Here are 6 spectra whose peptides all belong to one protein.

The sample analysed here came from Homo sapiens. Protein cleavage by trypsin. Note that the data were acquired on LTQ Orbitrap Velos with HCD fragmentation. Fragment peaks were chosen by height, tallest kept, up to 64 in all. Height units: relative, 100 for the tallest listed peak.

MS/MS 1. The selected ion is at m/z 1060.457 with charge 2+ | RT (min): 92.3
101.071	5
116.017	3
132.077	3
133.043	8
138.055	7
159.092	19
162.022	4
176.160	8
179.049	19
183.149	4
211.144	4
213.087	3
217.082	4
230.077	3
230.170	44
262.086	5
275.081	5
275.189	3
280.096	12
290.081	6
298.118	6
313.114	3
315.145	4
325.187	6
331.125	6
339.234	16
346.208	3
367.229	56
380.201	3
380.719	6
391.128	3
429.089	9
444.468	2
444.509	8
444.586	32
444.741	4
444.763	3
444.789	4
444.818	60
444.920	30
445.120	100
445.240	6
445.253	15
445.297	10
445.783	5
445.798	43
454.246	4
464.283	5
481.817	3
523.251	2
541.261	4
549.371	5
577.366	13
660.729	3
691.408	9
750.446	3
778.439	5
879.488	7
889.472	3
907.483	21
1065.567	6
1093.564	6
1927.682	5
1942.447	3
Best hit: [TMT6plex]-HPINSEWQTDNC[Carbamidomethyl]ETC[Carbamidomethyl] (confidence 99%)
Fragment ions: immonium Q = 101.07; immonium C(cam) = 133.04; immonium W = 159.09; y1 = 179.05; intact tag = 230.17; y2-H2O = 262.09; y2 = 280.10; internal NSE-H2O = 313.11; internal PIN = 325.19; internal NSE = 331.13; a1 = 339.23; b1 = 367.23; y3-H2O = 391.13; b2 = 464.28; internal PINSE = 541.26; a3 = 549.37; b3 = 577.37; b4 = 691.41; a5 = 750.45; b5 = 778.44; a6 = 879.49; b6-H2O = 889.47; b6 = 907.48; a7 = 1065.57; b7 = 1093.56

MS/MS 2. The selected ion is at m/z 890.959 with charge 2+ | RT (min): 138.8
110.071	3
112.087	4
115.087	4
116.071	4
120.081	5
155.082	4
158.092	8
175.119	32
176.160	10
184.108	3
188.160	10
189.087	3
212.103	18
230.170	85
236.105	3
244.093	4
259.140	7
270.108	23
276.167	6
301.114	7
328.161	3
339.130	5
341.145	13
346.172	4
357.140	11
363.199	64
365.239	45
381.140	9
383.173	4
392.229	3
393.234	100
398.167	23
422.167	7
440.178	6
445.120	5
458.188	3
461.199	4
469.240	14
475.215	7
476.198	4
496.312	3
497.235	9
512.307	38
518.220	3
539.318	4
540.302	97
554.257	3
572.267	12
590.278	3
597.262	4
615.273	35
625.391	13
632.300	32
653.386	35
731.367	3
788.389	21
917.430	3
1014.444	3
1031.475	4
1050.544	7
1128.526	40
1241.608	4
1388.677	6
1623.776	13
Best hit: [TMT6plex]-YFIPNEGVPGDSTR (confidence 99%)
Fragment ions: immonium R-NH3 = 112.09; immonium F = 120.08; internal PG = 155.08; y1-NH3 = 158.09; y1 = 175.12; internal PN-CO = 184.11; internal ST = 189.09; internal PN = 212.10; intact tag = 230.17; internal NE = 244.09; y2-NH3 = 259.14; internal PGD = 270.11; y2 = 276.17; internal NEG = 301.11; internal PNE = 341.15; y3-NH3 = 346.17; internal PGDS = 357.14; y3 = 363.20; a1 = 365.24; b1 = 393.23; internal PNEG = 398.17; internal PGDST = 458.19; y4-NH3 = 461.20; internal PNEGV = 497.24; a2 = 512.31; y5-NH3 = 518.22; b2 = 540.30; y6-NH3 = 615.27; a3 = 625.39; y6 = 632.30; b3 = 653.39; y7 = 731.37; y8 = 788.39; y9 = 917.43; y10-NH3 = 1014.44; y10 = 1031.48; b7 = 1050.54; y11 = 1128.53; y12 = 1241.61; y13 = 1388.68

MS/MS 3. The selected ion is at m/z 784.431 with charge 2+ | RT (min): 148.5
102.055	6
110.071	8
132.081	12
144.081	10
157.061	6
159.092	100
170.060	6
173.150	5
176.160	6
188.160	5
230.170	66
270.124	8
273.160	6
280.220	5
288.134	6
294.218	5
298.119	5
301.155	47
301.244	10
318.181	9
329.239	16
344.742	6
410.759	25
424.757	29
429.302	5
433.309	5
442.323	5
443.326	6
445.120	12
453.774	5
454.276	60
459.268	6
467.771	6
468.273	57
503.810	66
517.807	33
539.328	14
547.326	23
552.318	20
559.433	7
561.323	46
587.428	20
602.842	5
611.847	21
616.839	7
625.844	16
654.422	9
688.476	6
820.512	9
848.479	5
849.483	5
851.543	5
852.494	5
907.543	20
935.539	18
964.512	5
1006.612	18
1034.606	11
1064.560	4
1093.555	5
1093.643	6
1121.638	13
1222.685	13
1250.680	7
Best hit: [TMT6plex]-K[TMT6plex]TC[Carbamidomethyl]SVSEWI (confidence 98%)
Fragment ions: immonium E = 102.06; immonium W = 159.09; intact tag = 230.17; y2 = 318.18; b4-H2O++ = 459.27; b4++ = 468.27; b5++ = 517.81; b6-H2O++ = 552.32; a1 = 559.43; b6++ = 561.32; b1 = 587.43; b7-H2O++ = 616.84; b7++ = 625.84; b2 = 688.48; a3 = 820.51; a4 = 907.54; b4 = 935.54; a5 = 1006.61; b5 = 1034.61; a6 = 1093.64; b6 = 1121.64; a7 = 1222.69; b7 = 1250.68

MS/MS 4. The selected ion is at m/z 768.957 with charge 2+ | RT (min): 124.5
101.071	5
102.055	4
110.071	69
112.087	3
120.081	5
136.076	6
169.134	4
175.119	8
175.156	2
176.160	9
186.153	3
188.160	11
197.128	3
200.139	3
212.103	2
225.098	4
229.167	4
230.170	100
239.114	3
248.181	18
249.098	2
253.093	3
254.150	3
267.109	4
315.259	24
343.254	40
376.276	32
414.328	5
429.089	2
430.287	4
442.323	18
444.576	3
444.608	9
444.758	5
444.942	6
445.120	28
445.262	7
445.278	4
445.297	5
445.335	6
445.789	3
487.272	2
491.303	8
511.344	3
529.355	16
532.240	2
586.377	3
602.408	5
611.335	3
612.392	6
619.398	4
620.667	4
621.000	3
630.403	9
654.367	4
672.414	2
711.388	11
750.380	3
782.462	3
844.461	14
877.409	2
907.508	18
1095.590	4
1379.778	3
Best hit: [TMT6plex]-LVSTPVGYDK[TMT6plex] (confidence 99%)
Fragment ions: immonium Y = 136.08; intact tag = 230.17; internal PVG = 254.15; a1 = 315.26; b1 = 343.25; y1 = 376.28; a2 = 414.33; b2 = 442.32; y2 = 491.30; b3-H2O = 511.34; b3 = 529.36; internal PVGYD = 532.24; a4 = 602.41; b4-H2O = 612.39; b4 = 630.40; y3 = 654.37; y4 = 711.39; y6 = 907.51; y8 = 1095.59

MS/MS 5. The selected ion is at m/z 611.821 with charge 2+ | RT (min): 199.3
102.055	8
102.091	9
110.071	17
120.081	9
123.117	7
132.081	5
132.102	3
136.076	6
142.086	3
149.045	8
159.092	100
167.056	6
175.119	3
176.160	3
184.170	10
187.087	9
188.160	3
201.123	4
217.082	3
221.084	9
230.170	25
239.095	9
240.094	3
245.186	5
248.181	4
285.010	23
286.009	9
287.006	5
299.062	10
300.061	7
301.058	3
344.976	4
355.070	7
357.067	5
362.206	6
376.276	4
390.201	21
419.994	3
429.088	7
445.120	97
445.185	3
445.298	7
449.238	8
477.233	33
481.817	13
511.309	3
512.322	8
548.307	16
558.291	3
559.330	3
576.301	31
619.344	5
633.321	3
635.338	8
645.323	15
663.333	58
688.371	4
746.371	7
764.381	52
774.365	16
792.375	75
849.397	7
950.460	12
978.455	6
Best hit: [TMT6plex]-C[Carbamidomethyl]SVSEWII (confidence 99%)
Fragment ions: immonium E = 102.06; y1 = 132.10; immonium W = 159.09; internal SE = 217.08; intact tag = 230.17; y2 = 245.19; a1 = 362.21; b1 = 390.20; a2 = 449.24; b2 = 477.23; a3 = 548.31; b3-H2O = 558.29; b3 = 576.30; a4 = 635.34; b4-H2O = 645.32; b4 = 663.33; a5 = 764.38; b5-H2O = 774.37; b5 = 792.38; a6 = 950.46; b6 = 978.46

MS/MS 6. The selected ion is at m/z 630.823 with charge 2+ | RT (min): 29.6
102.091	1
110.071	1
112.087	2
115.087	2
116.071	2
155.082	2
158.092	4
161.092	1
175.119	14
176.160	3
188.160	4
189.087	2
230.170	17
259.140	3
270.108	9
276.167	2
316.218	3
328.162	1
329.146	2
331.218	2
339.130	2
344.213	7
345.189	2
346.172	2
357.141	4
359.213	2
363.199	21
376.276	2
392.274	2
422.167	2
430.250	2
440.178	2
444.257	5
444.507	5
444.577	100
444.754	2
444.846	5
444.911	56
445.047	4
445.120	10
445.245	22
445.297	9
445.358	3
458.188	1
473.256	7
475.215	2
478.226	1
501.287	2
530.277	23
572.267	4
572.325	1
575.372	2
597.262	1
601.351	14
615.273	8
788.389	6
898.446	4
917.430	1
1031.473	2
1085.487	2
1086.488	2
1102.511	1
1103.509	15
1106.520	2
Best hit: [TMT6plex]-NEGVPGDSTR (confidence 99%)
Fragment ions: immonium R-NH3 = 112.09; y1-NH3 = 158.09; y1 = 175.12; intact tag = 230.17; y2-NH3 = 259.14; internal PGD = 270.11; y2 = 276.17; a1 = 316.22; b1 = 344.21; y3-H2O = 345.19; y3-NH3 = 346.17; internal PGDS = 357.14; y3 = 363.20; internal PGDST = 458.19; b2 = 473.26; y4 = 478.23; b3 = 530.28; y6-NH3 = 615.27; y8 = 788.39; b7 = 898.45; y9 = 917.43

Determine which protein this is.
Beta-microseminoprotein (MSMB, P08118).

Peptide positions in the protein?
YFIPNEGVPGDSTR (23-36), NEGVPGDSTR (27-36), HPINSEWQTDNCETC (46-60), LVSTPVGYDK (72-81), KTCSVSEWI (105-113), CSVSEWII (107-114).

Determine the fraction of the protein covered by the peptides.
They cover 43% of the protein, 49 of its 114 residues.